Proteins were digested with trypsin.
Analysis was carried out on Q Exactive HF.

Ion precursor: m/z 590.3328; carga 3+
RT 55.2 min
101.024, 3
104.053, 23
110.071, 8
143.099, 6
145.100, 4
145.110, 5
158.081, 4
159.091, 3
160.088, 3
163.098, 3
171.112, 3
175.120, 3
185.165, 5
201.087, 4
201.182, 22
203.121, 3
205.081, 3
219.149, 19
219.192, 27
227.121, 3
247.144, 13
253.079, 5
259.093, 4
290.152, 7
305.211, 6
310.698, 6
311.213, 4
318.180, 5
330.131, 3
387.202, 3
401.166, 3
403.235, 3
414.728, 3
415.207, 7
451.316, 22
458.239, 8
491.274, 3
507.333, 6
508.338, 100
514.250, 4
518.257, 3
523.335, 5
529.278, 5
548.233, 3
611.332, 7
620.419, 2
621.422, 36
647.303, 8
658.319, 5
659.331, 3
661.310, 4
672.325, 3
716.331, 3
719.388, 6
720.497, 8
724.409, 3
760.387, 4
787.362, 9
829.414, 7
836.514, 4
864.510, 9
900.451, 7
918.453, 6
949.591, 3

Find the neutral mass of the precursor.
Neutral mass: 1767.977 Da; formula: (m/z − 1.00728) × 3.

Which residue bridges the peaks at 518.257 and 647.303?
The two peaks differ by 129.046; this matches glutamate (E), residue mass 129.043.

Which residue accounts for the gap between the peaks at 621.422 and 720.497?
It works out to 99.075, which fits valine (V) (residue mass 99.068).

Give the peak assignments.
104.05: immonium M, 171.11: int LG, 201.09: int AE, 219.15: a2, 247.14: b2, 259.09: int EE, 305.21: whole tag, 311.21: y3^2, 318.18: b3, 330.13: int AEE, 401.17: int AAEE, 451.32: y1, 508.34: y2, 518.26: b5, 621.42: y3, 647.30: b6, 720.50: y4, 760.39: b7, 829.41: b8-H2O, 900.45: b9-H2O, 918.45: b9

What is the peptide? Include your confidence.
VFAAEEISAMVLGK[iTRAQ8plex] - 99%

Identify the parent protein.
Endoplasmic reticulum chaperone BIP (J7K1E9), residues 138 to 151; number of other genes with the same peptide: 1.